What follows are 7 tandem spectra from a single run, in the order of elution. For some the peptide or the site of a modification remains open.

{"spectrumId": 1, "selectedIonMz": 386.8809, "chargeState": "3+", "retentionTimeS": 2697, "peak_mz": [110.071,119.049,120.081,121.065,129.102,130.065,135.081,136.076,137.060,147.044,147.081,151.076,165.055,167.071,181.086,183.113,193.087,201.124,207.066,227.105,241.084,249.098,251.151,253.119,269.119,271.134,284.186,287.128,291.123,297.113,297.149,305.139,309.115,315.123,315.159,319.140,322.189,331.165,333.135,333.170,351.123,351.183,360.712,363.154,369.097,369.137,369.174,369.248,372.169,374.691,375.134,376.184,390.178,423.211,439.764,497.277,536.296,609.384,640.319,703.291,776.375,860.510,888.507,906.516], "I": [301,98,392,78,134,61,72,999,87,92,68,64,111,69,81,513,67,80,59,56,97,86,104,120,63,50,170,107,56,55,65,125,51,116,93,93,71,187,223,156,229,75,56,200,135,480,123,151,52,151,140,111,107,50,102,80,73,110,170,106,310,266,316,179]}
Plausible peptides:
1) REHLLAVSSF [fairly high, 85%]
2) none of these [very low, 15%]
PTMs: none | Matched intensity: 17% | Source protein: Dynein heavy chain domain-containing protein 1 (DNHD1, Q96M86) | Residues: 2278-2287
Fragment annotation: Imm-F = 120.081, b8-H2O = 888.507, Imm-H = 110.071, b8 = 906.516, y2 = 253.119, b9²⁺ = 497.277, b4 = 536.296, b6²⁺ = 360.712, b3 = 423.211

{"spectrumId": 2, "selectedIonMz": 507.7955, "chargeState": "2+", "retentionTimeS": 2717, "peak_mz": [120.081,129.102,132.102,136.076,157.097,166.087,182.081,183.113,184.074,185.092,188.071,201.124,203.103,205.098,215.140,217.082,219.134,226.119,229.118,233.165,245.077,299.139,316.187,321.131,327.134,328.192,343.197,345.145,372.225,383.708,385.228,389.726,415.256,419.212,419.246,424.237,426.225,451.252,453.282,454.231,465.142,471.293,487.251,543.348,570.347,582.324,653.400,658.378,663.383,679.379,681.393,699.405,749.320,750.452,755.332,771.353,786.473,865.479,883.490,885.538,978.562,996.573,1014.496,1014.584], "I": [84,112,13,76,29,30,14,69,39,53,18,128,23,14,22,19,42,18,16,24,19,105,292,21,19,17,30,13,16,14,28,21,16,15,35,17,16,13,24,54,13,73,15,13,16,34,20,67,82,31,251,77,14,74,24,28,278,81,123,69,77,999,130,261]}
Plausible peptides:
1) EVKDKVPSL [high, 99%]
PTMs: none | Matched intensity: 44% | Source protein: Nesprin-2 (SYNE2, Q8WXH0) | Residues: 2788-2796
Fragment annotation: y3 = 316.187, y7 = 786.473, precursor = 1014.584, b6-H2O = 681.393, a2 = 201.124, b8 = 883.490, b8-H2O = 865.479, b6 = 699.405, internal VKDK = 471.293, y8 = 885.538, y6 = 658.378, b4-H2O = 454.231, y2 = 219.134, b5-H2O = 582.324, internal VKD = 343.197, y7-NH3²⁺ = 385.228, b7-H2O²⁺ = 389.726, internal KDK = 372.225, b2 = 229.118, y4 = 415.256, y1 = 132.102, y5 = 543.348

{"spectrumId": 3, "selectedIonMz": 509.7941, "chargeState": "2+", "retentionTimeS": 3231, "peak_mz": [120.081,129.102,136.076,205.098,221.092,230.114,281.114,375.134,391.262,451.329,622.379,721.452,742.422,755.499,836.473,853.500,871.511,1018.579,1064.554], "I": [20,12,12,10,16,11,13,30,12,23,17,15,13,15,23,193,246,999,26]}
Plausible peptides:
1) AARLRAVDF [fairly high, 85%]
2) none of these [very low, 15%]
PTMs: none | Matched intensity: 75% | Source protein: Large ribosomal subunit protein uL2 (RPL8, P62917) | Residues: 26-34
Fragment annotation: precursor = 1018.579, b8 = 853.500, b8-NH3 = 836.473, Imm-F = 120.081, b6-NH3 = 622.379, b7-NH3 = 721.452, y2 = 281.114

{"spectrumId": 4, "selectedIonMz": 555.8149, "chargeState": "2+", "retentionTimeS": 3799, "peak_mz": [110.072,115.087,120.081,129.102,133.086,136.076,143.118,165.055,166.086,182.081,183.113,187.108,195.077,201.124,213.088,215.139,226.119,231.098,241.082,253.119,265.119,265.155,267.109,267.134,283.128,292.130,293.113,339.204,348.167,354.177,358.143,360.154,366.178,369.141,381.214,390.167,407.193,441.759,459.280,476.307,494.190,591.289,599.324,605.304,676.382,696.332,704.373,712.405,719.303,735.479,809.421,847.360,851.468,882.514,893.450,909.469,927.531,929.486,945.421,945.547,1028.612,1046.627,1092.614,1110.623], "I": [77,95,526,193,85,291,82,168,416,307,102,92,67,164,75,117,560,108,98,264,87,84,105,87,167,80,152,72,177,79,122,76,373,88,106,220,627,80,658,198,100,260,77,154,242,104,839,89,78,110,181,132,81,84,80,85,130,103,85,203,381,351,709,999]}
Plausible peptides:
1) EVM[Oxidation]KLLKSF [high, 99%]
PTMs: oxidation on M3 | Matched intensity: 26%
Fragment annotation: precursor = 1110.623, Imm-F = 120.081, y1 = 166.086, y2 = 253.119, b8 = 945.547, a2 = 201.124, b8-H2O = 927.531, b3-H2O = 358.143, y6 = 735.479, y3 = 381.214, b6-H2O = 712.405, y7 = 882.514, y7²⁺ = 441.759, b5-H2O = 599.324

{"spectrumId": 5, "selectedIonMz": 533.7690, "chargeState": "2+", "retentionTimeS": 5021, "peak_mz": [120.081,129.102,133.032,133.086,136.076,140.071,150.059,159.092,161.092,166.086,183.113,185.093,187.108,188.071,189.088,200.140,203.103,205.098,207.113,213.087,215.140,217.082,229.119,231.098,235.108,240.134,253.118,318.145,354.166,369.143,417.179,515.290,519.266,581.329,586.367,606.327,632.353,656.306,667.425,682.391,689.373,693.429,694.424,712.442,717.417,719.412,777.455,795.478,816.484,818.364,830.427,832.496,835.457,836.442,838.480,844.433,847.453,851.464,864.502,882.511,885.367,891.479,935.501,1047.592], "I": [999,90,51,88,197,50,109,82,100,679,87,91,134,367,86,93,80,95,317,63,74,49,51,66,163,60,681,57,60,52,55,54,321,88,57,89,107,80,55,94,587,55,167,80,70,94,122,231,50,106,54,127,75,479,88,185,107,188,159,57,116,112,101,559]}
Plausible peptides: no confident match

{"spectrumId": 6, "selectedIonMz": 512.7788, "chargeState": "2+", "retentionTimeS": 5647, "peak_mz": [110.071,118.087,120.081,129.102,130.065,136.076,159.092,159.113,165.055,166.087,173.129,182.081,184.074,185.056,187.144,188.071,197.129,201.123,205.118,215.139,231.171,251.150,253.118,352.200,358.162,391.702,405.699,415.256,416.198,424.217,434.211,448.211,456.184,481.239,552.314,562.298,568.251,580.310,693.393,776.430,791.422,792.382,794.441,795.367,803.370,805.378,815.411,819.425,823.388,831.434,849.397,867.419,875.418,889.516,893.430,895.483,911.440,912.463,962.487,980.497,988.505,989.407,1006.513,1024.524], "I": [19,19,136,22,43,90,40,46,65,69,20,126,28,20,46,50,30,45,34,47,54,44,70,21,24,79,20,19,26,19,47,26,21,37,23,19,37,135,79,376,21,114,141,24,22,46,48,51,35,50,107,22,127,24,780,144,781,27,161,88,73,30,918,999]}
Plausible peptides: none found

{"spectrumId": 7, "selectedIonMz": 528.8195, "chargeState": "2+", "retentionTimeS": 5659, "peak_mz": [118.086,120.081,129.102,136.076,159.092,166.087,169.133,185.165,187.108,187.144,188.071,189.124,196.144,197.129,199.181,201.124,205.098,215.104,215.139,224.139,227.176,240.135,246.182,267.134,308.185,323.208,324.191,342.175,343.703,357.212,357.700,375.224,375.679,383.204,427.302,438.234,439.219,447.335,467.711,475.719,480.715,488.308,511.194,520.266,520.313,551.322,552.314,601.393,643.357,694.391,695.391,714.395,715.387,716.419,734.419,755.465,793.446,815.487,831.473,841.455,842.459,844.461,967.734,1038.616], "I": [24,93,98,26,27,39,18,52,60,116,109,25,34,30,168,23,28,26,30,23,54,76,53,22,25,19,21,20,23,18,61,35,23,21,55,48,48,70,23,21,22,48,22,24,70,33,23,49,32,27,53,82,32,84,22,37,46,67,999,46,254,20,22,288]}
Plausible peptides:
1) QLVDIIEKV [high, 99%]
PTMs: none | Matched intensity: 15% | Source protein: Proteasome activator complex subunit 3 (PSME3, P61289) | Residues: 114-122
Fragment annotation: y6 = 716.419, y7 = 815.487, y2 = 246.182, y5 = 601.393, b4-H2O = 438.234, y4 = 488.308, b4-NH3 = 439.219, b7-H2O = 793.446, y3 = 375.224, b5-H2O = 551.322, y1 = 118.086, b2-H2O = 224.139, b3-NH3 = 324.191, b3-H2O = 323.208, y3-H2O = 357.212

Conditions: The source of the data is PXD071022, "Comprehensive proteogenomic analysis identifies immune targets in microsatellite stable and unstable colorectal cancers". Sample: Homo sapiens. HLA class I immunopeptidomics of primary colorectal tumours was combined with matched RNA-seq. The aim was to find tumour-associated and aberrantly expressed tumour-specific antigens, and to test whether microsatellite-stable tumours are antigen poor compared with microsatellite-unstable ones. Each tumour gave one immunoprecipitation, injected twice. Recorded for this sample: material: primary tumor tissue (large intestine); clinical group: colorectal adenocarcinoma; extract: HLA class I peptides (W6/32 immunoprecipitation). Protease: none. Instrument | Orbitrap Ascend.